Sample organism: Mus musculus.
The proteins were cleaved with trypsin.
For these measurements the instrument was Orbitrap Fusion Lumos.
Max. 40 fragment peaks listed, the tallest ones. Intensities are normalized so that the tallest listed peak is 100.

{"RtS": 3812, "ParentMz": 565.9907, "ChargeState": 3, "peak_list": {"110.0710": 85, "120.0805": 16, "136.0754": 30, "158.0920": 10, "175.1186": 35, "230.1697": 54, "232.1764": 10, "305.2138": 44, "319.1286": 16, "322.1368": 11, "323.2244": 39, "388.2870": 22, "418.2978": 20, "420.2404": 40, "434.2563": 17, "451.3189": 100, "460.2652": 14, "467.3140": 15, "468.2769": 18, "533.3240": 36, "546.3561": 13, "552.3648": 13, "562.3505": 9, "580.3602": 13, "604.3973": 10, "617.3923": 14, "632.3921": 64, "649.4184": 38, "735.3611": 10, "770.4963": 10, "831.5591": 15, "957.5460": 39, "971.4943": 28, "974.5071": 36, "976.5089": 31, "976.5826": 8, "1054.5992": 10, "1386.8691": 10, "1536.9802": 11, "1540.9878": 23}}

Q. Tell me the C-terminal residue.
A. K, lysine.

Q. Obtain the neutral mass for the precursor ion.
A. From (m/z − 1.00728) × 3 we get 1694.950 Da.

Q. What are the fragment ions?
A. y1 +K(tmtpro) = 451.3189, y2 +T = 552.3648, y3 +P = 649.4184, b1 +(tmtpro)-D = 420.2404, b2 +I = 533.3240, b3 +V = 632.3921, a3 = 604.3973, immonium H = 110.0710, immonium Y = 136.0754, cleaved tag = 305.2138

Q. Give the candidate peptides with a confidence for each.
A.
* (tmtpro)-DIVHYDPTK(tmtpro): 0.99

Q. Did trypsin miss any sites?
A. None were missed.

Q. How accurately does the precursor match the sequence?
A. Theory gives m/z 565.9902; the error is then +0.8 ppm.

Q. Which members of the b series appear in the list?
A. b1, b2 and b3.

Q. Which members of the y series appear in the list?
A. y1, y2 and y3.